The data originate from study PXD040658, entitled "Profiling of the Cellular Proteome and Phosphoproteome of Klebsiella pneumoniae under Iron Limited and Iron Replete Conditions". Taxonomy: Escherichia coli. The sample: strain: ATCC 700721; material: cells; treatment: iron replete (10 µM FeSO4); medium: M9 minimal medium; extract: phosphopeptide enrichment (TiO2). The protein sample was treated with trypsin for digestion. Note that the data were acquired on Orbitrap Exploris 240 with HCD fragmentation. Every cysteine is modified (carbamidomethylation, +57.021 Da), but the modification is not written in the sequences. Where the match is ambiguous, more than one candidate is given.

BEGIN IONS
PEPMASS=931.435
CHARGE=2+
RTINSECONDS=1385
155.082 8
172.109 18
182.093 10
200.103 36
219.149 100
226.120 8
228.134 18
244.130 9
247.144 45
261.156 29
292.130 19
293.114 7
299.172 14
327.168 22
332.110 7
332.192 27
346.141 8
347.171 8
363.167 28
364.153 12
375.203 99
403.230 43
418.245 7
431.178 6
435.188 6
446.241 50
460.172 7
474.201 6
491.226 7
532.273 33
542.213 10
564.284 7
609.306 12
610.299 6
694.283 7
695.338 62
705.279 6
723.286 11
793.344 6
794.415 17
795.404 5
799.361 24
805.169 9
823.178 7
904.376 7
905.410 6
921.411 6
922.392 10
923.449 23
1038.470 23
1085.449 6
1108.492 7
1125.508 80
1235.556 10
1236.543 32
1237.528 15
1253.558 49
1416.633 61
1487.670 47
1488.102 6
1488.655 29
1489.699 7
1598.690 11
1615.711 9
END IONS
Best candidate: FVQAYQSDEVYEAANK (prob. 0.99)
PTMs: none
Elemental formula: C83H120N20O29
Monoisotopic mass: 1860.8530 Da
Share of listed intensity explained: 84%
Backbone bonds with an ion: 13 of 15
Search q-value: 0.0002
Organism: Escherichia coli
Measured neutral mass: 1860.855 Da
Peak annotations: [(172.109, "int QA-CO"), (200.103, "int QA"), (219.149, "a2"), (228.134, "int VQ"), (244.130, "y2-NH3"), (247.144, "b2"), (261.156, "y2"), (292.130, "int YQ"), (293.114, "int YE"), (299.172, "int VQA"), (332.110, "int SDE"), (332.192, "y3"), (346.141, "int YEA-H2O"), (363.167, "int QAY"), (364.153, "int YEA"), (375.203, "b3"), (403.230, "y4"), (418.245, "a4"), (431.178, "int SDEV"), (435.188, "int YEAA"), (446.241, "b4"), (491.226, "int QAYQ"), (532.273, "y5"), (609.306, "b5"), (695.338, "y6"), (794.415, "y7"), (799.361, "y14-H2O^2+"), (921.411, "b8-H2O"), (922.392, "b8-NH3"), (923.449, "y8"), (1038.470, "y9"), (1108.492, "y10-NH3"), (1125.508, "y10"), (1235.556, "y11-H2O"), (1236.543, "y11-NH3"), (1253.558, "y11"), (1416.633, "y12"), (1487.670, "y13"), (1598.690, "y14-NH3"), (1615.711, "y14")]